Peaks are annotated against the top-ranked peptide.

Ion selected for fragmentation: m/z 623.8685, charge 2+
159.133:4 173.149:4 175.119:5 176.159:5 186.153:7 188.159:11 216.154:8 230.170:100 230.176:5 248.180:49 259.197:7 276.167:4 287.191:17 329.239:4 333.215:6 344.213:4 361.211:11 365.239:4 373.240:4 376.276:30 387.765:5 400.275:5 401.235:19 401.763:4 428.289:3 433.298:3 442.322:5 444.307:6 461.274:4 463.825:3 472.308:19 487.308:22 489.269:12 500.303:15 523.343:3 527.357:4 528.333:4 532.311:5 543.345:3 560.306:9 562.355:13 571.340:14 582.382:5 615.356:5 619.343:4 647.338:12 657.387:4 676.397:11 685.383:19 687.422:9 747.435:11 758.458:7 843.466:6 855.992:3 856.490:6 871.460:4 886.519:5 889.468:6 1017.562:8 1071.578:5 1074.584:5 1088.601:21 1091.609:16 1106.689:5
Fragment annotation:
  376.276 y1
  562.355 y2
  676.397 y3
  747.435 y4
  287.191 b1
  401.235 b2
  500.303 b3
  571.340 b4
  685.383 b5
  871.460 b6
  259.197 a1
  373.240 a2
  472.308 a3
  543.345 a4
  657.387 a5
  843.466 a6
  615.356 precursor-17^2+
  230.170 intact tag
Top candidate: [TMT6plex]-GNVANWK[TMT6plex]
Confidence in the match: almost certain, 99%
Runners-up: none
PTMs: a TMT 6/10/11-plex tag on the N-terminus and a TMT 6/10/11-plex tag on K7
Elemental formula: C51[13C]8H93N13[15N]2O14
Monoisotopic mass: 1245.7236 Da
Intensity explained: 47%
Bond coverage: 6 of 6
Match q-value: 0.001
Order not fixed by the main ion series: none

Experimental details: Species sampled: Rattus norvegicus. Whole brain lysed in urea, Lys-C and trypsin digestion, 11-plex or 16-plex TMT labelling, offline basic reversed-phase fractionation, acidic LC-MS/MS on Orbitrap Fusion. The sample: material: whole brain. Digest: trypsin. The instrument in this experiment was Orbitrap Fusion; ions were fragmented by HCD.